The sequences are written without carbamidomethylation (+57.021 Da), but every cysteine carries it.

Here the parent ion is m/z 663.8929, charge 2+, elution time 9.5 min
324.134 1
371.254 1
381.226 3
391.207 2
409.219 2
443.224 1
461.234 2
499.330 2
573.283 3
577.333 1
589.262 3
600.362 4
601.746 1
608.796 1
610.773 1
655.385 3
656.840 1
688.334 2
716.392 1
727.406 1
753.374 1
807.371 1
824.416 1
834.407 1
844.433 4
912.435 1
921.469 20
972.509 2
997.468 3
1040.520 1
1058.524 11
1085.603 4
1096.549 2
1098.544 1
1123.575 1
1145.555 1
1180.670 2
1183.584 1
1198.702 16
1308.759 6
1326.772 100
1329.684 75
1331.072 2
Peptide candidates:
#1 KLLQEDTPVRK, probability 90%
Modifications: none; Formula: C58H103N17O18; Mass error: +3.4 ppm; Matched intensity: 44%; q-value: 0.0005; From protein: Isoform 3 of Periostin (POSTN, Q15063-3); Protein positions: 751-761; Precursor neutral mass: 1325.771 Da; Order not fixed by the main ion series: Q4-D6, P8-R10
Fragment matches:
mz,ion
1326.772,precursor
1198.702,y10
1085.603,y9
655.385,precursor-NH3^2+
972.509,y8
499.330,y4
1180.670,b10
727.406,b6

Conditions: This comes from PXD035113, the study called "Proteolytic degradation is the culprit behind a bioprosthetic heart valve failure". Species of origin: Homo sapiens. Proteolytic enzyme: trypsin. What were the spectra measured on? maXis.